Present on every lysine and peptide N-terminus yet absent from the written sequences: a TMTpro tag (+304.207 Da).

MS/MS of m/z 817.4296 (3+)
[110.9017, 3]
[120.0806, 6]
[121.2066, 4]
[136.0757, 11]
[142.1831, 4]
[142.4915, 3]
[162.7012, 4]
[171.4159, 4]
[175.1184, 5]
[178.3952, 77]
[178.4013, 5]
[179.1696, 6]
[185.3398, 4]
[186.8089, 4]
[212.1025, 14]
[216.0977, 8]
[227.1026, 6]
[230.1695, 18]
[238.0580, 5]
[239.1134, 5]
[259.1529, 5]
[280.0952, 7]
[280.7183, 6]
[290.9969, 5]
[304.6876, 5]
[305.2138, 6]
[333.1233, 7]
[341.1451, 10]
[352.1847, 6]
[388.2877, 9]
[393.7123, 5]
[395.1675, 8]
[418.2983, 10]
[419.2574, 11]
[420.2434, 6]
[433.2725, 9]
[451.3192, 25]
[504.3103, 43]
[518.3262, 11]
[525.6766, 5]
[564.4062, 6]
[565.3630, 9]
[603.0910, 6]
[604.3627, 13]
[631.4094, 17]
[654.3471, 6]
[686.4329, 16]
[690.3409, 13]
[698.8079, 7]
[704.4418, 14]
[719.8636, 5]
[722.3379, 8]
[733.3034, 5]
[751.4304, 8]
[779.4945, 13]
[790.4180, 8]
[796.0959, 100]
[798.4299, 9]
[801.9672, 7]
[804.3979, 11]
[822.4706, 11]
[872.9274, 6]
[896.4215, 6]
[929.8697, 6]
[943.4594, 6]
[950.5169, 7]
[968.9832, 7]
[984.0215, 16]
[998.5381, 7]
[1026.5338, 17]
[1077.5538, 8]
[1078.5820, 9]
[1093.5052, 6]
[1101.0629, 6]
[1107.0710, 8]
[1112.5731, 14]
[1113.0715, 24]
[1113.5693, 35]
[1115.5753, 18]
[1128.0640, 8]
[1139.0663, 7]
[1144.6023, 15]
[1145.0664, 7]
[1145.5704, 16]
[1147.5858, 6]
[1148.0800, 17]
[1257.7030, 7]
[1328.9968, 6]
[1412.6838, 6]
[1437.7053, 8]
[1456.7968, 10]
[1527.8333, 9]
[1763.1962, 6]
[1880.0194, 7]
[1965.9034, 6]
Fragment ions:
- 451.3192: y_1+
- 565.3630: y_2+
- 779.4945: y_4+
- 504.3103: y_6++
- 1144.6023: y_7+
- 1257.7030: y_8+
- 1456.7968: y_10+
- 1527.8333: y_11+
- 420.2434: b_1+
- 796.0959: precursor-CH4SO+++
- 305.2138: whole tag
Interpretation: DEM[Oxidation]NIAAQLDIDTLNK + a sodium ion in place of a proton (+21.982 Da) (site open) (about even)

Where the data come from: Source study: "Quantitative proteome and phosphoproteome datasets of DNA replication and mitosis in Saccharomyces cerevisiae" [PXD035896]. Sample from Saccharomyces cerevisiae. Conditions of this sample: strain: W303; material: cells; genotype: wild type; medium: YEPD (yeast extract, peptone, glucose); method: TMT isobaric labelling. The digesting enzyme was trypsin. Fragmented by HCD.